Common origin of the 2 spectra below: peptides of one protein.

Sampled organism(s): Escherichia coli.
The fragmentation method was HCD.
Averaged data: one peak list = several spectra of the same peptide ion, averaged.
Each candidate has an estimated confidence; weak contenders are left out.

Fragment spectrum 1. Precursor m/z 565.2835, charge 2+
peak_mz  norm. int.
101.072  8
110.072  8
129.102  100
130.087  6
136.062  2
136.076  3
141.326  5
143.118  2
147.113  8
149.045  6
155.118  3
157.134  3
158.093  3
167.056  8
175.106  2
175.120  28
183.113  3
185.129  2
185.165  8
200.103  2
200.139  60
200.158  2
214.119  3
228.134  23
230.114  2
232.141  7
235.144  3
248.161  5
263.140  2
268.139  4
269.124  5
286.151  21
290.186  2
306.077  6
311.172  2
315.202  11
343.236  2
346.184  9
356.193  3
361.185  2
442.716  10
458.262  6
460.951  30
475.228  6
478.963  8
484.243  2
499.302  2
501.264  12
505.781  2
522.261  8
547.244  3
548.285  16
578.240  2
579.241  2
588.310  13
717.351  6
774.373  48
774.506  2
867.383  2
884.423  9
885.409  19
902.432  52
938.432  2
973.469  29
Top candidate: (cam)-VAQGELENGR - very high, 99%
Peak annotations: 175.120 (y1); 232.141 (y2); 346.184 (y3); 475.228 (y4); 588.310 (y5); 717.351 (y6); 774.373 (y7); 902.432 (y8); 973.469 (y9); 228.134 (b2); 356.193 (b3); 158.093 (y1-NH3); 884.423 (y8-H2O); 885.409 (y8-NH3); 442.716 (y8-H2O 2+); 129.102 (a1); 200.139 (a2); 200.103 (int(AQ)); 101.072 (immonium Q)

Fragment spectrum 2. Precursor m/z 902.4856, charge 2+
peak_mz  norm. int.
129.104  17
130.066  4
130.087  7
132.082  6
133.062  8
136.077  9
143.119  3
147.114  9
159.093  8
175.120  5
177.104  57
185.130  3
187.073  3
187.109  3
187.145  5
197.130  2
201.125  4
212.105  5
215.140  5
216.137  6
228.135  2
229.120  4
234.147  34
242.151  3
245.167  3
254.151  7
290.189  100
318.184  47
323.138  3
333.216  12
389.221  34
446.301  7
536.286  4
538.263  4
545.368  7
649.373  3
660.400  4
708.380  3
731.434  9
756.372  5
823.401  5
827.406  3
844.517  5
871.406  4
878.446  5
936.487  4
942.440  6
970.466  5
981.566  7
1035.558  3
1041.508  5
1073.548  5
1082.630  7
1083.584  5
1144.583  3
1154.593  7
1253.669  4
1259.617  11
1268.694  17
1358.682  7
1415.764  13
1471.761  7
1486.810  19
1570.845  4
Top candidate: (cam)-FLAFGETHLADVLVSK - very high, 99%
Peak annotations: 147.114 (y1); 234.147 (y2); 333.216 (y3); 446.301 (y4); 545.368 (y5); 660.400 (y6); 731.434 (y7); 844.517 (y8); 981.566 (y9); 1082.630 (y10); 1268.694 (y12); 1415.764 (y13); 708.380 (y13 2+); 1486.810 (y14); 318.184 (b2); 389.221 (b3); 536.286 (b4); 823.401 (b7); 1073.548 (b9); 1144.583 (b10); 1259.617 (b11); 1358.682 (b12); 1471.761 (b13); 1570.845 (b14); 129.104 (y1-H2O); 130.087 (y1-NH3); 216.137 (y2-H2O); 177.104 (a1); 290.189 (a2); 185.130 (int(LA)); 187.073 (int(GE)); 187.109 (int(VS))

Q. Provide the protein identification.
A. Aminopeptidase N (pepN, P04825).

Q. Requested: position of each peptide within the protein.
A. VAQGELENGR (162-171), FLAFGETHLADVLVSK (687-702).

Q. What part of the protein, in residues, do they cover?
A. Coverage 3% (26/870 residues).